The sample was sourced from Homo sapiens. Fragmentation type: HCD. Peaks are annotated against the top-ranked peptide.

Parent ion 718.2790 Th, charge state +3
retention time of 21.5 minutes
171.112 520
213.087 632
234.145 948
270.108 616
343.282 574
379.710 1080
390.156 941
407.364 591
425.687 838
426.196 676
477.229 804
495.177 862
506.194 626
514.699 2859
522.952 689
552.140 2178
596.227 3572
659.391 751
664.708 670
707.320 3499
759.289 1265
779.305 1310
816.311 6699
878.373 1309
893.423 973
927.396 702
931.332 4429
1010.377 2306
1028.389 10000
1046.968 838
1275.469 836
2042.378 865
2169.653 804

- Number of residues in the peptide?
  Residue count: 17.

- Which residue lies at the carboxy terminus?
  R = arginine.

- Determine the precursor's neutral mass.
  2151.815 Da [(m/z − 1.00728) × 3].

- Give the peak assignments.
  495.18 is y3+ +C(cam)C(cam)R; 596.23 is y4+ +T; 759.29 is y5+ +Y; 816.31 is y6+ +G; 931.33 is y7+ +D; 1028.39 is y8+ +P; 514.70 is y8++; 779.31 is b6+; 390.16 is b6++; 878.37 is b7+ +V; 1010.38 is y8-H2O+; 213.09 is PD internal; 270.11 is PDG internal; 552.14 is C(cam)DM(ox)E internal

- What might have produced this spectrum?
  VKC(cam)DM(ox)EVSC(cam)PDGYTC(cam)C(cam)R, probability 0.99